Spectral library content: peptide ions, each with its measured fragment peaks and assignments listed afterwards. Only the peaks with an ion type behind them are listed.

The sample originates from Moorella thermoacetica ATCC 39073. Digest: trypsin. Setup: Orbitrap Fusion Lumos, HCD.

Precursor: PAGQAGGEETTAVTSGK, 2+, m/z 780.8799
129.066	63	internal AG
129.103	152	y1-H2O
130.087	77	y1-NH3
141.103	537	a2
147.113	138	y1
169.097	524	b2
186.088	189	internal GQ
186.124	89	y2-H2O
204.135	346	y2
226.119	440	b3
257.125	228	internal AGQ
291.167	520	y3
326.183	203	a4
328.162	56	internal AGQA
337.150	78	b4-NH3
354.178	591	b4
373.136	57	internal GGEE
374.204	64	y4-H2O
392.215	999	y4
397.221	140	a5
408.191	147	b5-NH3
425.217	250	b5
491.285	370	y5
562.321	296	y6
659.322	75	y14-H2O^2
663.370	243	y7
668.302	122	b8
764.417	261	y8
772.369	61	prec-NH3^2
797.343	112	b9
880.380	58	b10-H2O
893.460	238	y9
981.428	93	b11-H2O
1022.499	107	y10
1052.469	80	b12-H2O
1070.475	115	b12
1079.522	252	y11
1118.532	70	y12-H2O
1136.545	803	y12
1189.573	61	y13-H2O
1207.583	601	y13
1392.662	211	y15
1463.694	92	y16
Assignment confidence: confident, 99%

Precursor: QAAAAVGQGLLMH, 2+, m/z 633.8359
110.072	524	imm(H)
156.077	683	y1
172.108	292	a2
200.103	398	b2
254.115	294	b3-NH3
271.141	315	b3
287.116	440	y2
325.151	813	b4-NH3
396.186	547	b5-NH3
400.202	306	y3
570.311	309	y5
624.834	450	prec-H2O^2
755.388	999	y7
854.457	576	y8
925.494	422	y9
996.533	292	y10
1067.571	372	y11
Assignment confidence: confident, 99%